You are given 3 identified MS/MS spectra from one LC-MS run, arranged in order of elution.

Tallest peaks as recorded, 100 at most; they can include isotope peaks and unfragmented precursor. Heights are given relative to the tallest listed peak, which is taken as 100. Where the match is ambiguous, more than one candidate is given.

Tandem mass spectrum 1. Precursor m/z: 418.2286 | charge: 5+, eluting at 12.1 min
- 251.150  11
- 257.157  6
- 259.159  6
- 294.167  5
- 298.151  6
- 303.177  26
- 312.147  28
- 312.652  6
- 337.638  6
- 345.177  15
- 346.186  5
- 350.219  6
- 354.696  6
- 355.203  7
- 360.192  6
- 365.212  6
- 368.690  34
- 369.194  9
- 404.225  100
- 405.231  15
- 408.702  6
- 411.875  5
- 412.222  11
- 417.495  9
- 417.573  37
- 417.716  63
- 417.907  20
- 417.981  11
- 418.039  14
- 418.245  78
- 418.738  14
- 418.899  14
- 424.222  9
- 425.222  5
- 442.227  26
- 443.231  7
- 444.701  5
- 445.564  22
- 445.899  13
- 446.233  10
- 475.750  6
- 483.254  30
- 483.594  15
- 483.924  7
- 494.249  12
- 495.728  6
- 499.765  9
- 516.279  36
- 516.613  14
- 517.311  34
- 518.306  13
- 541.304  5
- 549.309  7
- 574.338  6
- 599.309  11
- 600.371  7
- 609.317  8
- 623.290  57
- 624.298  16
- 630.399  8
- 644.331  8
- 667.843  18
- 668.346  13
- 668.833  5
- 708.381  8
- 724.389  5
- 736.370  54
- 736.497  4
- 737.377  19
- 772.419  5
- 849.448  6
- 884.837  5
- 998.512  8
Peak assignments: 644.331 = y(6); 772.419 = y(7); 998.512 = y(9); 499.765 = y(9)^2+; 599.309 = y(11)^2+; 667.843 = y(12)^2+; 445.564 = y(12)^3+; 724.389 = y(13)^2+; 483.254 = y(13)^3+; 516.279 = y(14)^3+; 549.309 = y(15)^3+; 345.177 = b(3); 442.227 = b(4); 541.304 = b(5); 355.203 = y(3)-H2O; 424.222 = b(4)-H2O; 849.448 = b(16)-NH3^2+; 350.219 = internal VLH; 425.222 = b(4)-H2O isotope; 443.231 = b(4) isotope; 445.899 = y(12)^3+ isotope; 446.233 = y(12)^3+ 2nd isotope; 516.613 = y(14)^3+ isotope; 668.346 = y(12)^2+ isotope
Peptide: KSEPVVLHAQPEKEAAEPK - confident
Probable second peptide in the scan: RHAEELITAGR, charge 3, m/z 418.23; its peaks: 294.167 = b(2); 303.177 = y(3); 404.225 = y(4); 494.249 = b(4); 517.311 = y(5); 623.290 = b(5); 630.399 = y(6)

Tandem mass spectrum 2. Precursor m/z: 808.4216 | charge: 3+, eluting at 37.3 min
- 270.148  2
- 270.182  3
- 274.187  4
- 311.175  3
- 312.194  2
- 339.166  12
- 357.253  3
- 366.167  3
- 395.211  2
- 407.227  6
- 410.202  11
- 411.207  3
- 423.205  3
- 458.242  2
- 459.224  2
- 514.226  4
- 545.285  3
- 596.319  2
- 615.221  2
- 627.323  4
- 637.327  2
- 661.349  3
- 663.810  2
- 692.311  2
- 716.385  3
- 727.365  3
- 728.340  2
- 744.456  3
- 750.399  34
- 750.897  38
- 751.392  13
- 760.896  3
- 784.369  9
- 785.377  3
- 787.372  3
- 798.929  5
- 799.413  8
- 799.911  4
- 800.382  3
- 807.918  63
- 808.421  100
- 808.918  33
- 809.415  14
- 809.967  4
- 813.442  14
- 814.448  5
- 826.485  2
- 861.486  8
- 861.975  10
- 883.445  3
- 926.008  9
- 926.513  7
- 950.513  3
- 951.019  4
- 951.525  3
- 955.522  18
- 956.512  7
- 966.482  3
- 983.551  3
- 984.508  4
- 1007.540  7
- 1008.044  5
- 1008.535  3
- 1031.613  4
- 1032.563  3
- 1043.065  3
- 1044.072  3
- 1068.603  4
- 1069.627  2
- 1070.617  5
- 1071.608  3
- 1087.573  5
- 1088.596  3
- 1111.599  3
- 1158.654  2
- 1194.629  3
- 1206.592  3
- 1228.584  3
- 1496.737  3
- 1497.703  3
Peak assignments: 357.253 = y(3); 826.485 = y(7); 861.486 = y(15)^2+; 926.008 = y(16)^2+; 1007.540 = y(17)^2+; 1043.065 = y(18)^2+; 339.166 = b(3); 410.202 = b(4); 1496.737 = b(13); 799.413 = b(14)^2+; 311.175 = a(3); 411.207 = b(4) isotope; 799.911 = b(14)^2+ isotope; 926.513 = y(16)^2+ isotope; 1008.044 = y(17)^2+ isotope
Peptide: (pyro)-QVQAYEPLRIEADTPVSWPLK - probable
Probable second peptide in the scan: AVVMGMTDPPPMPLTVGGFYNAR, charge 3, m/z 807.73; its peaks: 270.182 = b(3); 458.242 = b(5); 883.445 = y(8); 1194.629 = y(11)

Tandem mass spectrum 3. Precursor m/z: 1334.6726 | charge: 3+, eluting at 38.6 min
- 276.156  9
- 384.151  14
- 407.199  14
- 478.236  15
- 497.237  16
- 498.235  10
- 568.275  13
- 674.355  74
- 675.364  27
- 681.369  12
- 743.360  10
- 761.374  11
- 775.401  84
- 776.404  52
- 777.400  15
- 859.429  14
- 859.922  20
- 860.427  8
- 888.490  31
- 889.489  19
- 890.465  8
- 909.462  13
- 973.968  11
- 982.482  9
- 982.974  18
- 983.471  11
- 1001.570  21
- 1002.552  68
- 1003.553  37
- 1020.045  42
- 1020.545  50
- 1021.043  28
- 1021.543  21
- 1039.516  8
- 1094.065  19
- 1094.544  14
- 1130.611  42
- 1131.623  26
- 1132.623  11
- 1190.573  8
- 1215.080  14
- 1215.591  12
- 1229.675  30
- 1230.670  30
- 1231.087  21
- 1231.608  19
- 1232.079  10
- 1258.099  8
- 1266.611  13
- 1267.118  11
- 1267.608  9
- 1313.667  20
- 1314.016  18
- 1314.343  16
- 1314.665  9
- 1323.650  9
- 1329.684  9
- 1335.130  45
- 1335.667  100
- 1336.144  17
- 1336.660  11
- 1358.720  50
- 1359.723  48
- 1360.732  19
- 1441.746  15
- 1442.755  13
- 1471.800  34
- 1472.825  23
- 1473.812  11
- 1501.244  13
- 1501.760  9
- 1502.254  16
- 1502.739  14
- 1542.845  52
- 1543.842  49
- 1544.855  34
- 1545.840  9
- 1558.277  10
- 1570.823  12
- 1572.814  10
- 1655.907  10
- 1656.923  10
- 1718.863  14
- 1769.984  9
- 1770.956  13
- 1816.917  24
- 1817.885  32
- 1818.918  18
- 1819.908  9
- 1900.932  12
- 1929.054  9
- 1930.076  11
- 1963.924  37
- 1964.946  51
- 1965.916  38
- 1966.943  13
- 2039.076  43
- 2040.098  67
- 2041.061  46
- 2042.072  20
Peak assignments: 276.156 = y(2); 407.199 = y(3); 478.236 = y(4); 674.355 = y(6); 775.401 = y(7); 888.490 = y(8); 1001.570 = y(9); 1130.611 = y(10); 1229.675 = y(11); 1358.720 = y(12); 1471.800 = y(13); 1542.845 = y(14); 1655.907 = y(15); 1769.984 = y(16); 2039.076 = y(19); 1020.045 = y(19)^2+; 761.374 = b(8); 1002.552 = b(10); 1441.746 = b(14); 1570.823 = b(15); 859.429 = b(16)^2+; 1816.917 = b(17); 1963.924 = b(18); 982.482 = b(18)^2+; 1501.244 = b(28)^2+; 743.360 = b(8)-H2O; 973.968 = b(18)-NH3^2+; 1313.667 = b(25)-H2O^2+; 384.151 = internal PGDN; 497.237 = internal PGDNI; 568.275 = internal PGDNIA; 675.364 = y(6) isotope; 776.404 = y(7) isotope; 777.400 = y(7) 2nd isotope; 889.489 = y(8) isotope; 1003.553 = b(10) isotope; 1020.545 = y(19)^2+ isotope; 1021.043 = y(19)^2+ 2nd isotope; 1021.543 = y(19)^2+ 3rd isotope; 1131.623 = y(10) isotope; 1132.623 = y(10) 2nd isotope; 1230.670 = y(11) isotope; 1359.723 = y(12) isotope; 1360.732 = y(12) 2nd isotope; 1442.755 = b(14) isotope; 1543.842 = y(14) isotope; 1544.855 = y(14) 2nd isotope; 1656.923 = y(15) isotope
Peptide: TTDVTGSVKLPENVEM(ox)VM(ox)PGDNIAIEVELITPVAMEK - confident

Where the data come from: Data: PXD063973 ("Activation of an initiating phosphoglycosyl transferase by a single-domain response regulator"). The sample derives from Myxococcus xanthus DK 1622. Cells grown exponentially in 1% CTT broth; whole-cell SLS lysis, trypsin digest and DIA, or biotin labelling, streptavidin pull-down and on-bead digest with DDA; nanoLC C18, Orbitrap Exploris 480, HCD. The sample: strain: DK1622 background; material: cells. The proteins underwent trypsin digestion. Fragmentation was carried out by HCD, with Orbitrap Exploris 480 as the instrument.